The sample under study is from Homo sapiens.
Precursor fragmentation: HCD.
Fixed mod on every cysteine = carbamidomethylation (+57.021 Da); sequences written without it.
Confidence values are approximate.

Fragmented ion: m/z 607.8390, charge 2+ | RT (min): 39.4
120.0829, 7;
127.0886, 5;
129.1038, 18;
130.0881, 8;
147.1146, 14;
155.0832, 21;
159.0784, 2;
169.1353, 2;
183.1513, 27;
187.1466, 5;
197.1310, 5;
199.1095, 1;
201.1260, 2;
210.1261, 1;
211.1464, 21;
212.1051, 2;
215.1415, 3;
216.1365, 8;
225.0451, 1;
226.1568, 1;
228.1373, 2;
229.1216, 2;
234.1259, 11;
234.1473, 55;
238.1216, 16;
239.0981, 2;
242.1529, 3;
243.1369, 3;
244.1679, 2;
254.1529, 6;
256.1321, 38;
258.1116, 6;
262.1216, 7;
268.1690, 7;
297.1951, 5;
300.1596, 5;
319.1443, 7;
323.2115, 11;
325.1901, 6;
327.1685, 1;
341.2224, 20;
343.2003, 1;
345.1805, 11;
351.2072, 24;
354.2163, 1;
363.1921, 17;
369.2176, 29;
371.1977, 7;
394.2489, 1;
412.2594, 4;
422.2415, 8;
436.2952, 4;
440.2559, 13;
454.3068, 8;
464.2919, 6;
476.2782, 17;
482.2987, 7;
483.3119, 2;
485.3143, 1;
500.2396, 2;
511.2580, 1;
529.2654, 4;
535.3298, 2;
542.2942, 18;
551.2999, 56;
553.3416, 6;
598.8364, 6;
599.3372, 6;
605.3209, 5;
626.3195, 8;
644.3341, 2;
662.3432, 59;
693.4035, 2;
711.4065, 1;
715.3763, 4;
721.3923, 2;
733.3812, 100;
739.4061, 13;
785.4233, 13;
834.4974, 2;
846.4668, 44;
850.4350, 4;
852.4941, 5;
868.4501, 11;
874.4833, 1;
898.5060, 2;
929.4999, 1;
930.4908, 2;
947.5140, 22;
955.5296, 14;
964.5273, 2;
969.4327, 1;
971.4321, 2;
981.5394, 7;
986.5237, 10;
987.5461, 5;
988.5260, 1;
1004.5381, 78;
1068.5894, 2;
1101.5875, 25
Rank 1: LPGTIAGEIESK (prob. 0.99)
Mods: none | Formula: C53H91N13O19 | Theoretical neutral mass: 1213.6554 Da | Mass error: +6.6 ppm | Intensity explained: 83% | Bonds covered: 11 of 11 | Source protein: Integrin beta-8 (ITGB8, P26012) | Location: 358-369 | Residues the ladder does not order: none
Peaks accounted for:
y1 147.1146
y2 234.1473
y3 363.1921
y4 476.2782
y5 605.3209
y6 662.3432
y7 733.3812
y8 846.4668
y9 947.5140
y10 1004.5381
y11 1101.5875
y11++ 551.2999
b2 211.1464
b3 268.1690
b4 369.2176
b5 482.2987
b6 553.3416
b8 739.4061
b9 852.4941
b10 981.5394
y1-H2O 129.1038
y1-NH3 130.0881
y2-H2O 216.1365
y3-H2O 345.1805
y6-H2O 644.3341
y7-H2O 715.3763
y9-H2O 929.4999
y9-NH3 930.4908
y10-H2O 986.5237
y11-H2O++ 542.2942
b4-H2O 351.2072
b5-H2O 464.2919
b6-H2O 535.3298
b8-H2O 721.3923
a2 183.1513
a4 341.2224
a5 454.3068
precursor-H2O++ 598.8364
int. PG-CO 127.0886
int. PG 155.0832
int. GT 159.0784
int. TI-CO 187.1466
int. TI-H2O 197.1310
int. TI 215.1415
int. PGT-H2O 238.1216
int. IAG 242.1529
int. EI 243.1369
int. PGT 256.1321
int. AGE 258.1116
int. GEI 300.1596
int. GTIA 343.2003
int. IAGE 371.1977
int. PGTIA 440.2559
precursor-H2O++ 13C 599.3372